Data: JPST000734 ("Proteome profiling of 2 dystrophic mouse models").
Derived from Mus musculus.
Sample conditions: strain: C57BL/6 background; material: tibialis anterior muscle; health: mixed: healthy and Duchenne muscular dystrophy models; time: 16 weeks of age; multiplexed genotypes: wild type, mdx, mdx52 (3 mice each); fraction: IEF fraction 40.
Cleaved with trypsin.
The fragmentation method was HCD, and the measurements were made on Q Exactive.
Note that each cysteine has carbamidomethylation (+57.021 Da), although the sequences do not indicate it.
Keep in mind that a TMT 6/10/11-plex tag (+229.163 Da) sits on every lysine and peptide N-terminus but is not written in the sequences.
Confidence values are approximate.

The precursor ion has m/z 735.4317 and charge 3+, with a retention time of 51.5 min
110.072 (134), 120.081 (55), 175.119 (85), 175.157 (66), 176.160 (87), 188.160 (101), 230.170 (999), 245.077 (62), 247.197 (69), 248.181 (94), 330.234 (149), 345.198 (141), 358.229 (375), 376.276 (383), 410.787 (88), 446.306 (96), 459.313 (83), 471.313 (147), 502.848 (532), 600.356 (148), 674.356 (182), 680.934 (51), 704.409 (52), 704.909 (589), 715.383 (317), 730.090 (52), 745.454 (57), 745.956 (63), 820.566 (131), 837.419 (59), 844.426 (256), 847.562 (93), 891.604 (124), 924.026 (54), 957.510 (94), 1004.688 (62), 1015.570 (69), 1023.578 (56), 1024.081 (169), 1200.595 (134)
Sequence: QLEDELQDLASKK
Match confidence: confident, 99%
Competing matches: n/a
Modifications: only the fixed ones
Monoisotopic mass: 2203.2668 Da
Precursor error: +2.9 ppm
Share of listed intensity explained: 66%
Bonds covered: 10 of 12
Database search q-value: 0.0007
Protein match: Serine/threonine-protein kinase MRCK beta (Cdc42bpb, Q7TT50)
Residues the ladder does not order: Q7-D8, S11-K12
Marked peaks:
110.072 134 ?
120.081 55 ?
175.119 85 ?
175.157 66 ?
176.160 87 ?
188.160 101 ?
230.170 999 intact tag
245.077 62 int(ED)
247.197 69 ?
248.181 94 ?
330.234 149 a1
345.198 141 ?
358.229 375 b1
376.276 383 y1
410.787 88 y3++
446.306 96 y4++
459.313 83 ?
471.313 147 b2
502.848 532 y5++
600.356 148 b3
674.356 182 ?
680.934 51 y8++
704.409 52 ?
704.909 589 ?
715.383 317 b4
730.090 52 ?
745.454 57 y9++
745.956 63 y9++ M+1
820.566 131 y3
837.419 59 ?
844.426 256 b5
847.562 93 ?
891.604 124 y4
924.026 54 y12++
957.510 94 b6
1004.688 62 y5
1015.570 69 ?
1023.578 56 ?
1024.081 169 ?
1200.595 134 b8